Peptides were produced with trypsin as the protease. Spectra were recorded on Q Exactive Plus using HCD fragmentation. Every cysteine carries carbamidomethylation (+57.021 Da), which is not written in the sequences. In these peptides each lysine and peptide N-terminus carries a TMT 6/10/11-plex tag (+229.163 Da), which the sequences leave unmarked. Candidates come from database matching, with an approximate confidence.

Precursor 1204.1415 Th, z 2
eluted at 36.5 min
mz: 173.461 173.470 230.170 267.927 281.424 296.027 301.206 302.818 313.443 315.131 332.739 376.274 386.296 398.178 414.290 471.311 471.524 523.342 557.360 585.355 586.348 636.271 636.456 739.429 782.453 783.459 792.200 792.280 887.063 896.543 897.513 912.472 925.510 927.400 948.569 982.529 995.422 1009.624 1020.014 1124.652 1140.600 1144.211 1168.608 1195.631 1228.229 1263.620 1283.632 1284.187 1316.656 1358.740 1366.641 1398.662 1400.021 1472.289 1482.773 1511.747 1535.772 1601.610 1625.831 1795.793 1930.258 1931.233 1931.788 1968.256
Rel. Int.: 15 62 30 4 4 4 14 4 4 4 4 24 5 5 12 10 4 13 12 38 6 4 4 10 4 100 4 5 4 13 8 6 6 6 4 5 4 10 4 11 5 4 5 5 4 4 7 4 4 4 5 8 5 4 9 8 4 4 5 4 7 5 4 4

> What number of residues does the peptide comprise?
17 amino acid residues.

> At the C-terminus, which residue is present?
It is lysine (K).

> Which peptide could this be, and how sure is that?
ALGNPGWGWDDLLPYFK (prob. 99%)

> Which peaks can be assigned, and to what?
y4 (783.459) | b4 (585.355) | cleaved tag (230.170) | y1 (376.274) | b1 (301.206) | y5 (896.543) | y2 (523.342) | a4 (557.360) | b2 (414.290) | y7 (1124.652) | b3 (471.311) | y6 (1009.624) | b6 (739.429) | y10 (1482.773) | a7 (897.513) | b12 (1511.747) | b11 (1398.662) | b10 (1283.632) | b7 (925.510) | parent-NH3 2+ (1195.631) | a2 (386.296) | b8 (982.529) | int PGWG (398.178) | b9 (1168.608)

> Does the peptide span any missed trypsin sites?
None.

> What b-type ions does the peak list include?
b1, b2, b3, b4, b6, b7, b8, b9, b10, b11 and b12.

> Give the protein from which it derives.
Glucose-methanol-choline oxidoreductase N-terminal domain-containing protein (CTHT_0047270, G0S9V1, Chaetomium thermophilum), residues 141 to 157.